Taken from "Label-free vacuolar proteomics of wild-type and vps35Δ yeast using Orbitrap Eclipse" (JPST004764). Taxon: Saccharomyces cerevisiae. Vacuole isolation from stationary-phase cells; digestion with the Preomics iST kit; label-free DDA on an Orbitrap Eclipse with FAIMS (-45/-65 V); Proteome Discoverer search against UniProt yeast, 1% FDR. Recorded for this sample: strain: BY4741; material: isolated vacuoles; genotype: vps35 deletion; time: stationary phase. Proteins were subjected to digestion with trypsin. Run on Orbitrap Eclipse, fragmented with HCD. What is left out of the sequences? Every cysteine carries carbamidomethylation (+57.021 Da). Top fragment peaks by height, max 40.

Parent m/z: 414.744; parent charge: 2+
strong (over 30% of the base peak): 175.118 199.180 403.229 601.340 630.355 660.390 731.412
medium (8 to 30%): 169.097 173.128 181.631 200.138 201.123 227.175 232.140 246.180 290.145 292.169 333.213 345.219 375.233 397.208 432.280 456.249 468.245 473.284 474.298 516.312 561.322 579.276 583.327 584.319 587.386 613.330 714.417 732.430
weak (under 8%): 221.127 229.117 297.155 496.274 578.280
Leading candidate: PAVEVSVK
Reliability: confident, 99%
PTMs: none; Elemental formula: C37H65N9O12; Monoisotopic mass: 827.4753 Da; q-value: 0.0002
Assignments:
- b2, 169.097
- y2, 246.180
- y3, 333.213
- b4, 397.208
- y4, 432.280
- b5, 496.274
- y5, 561.322
- y6, 660.390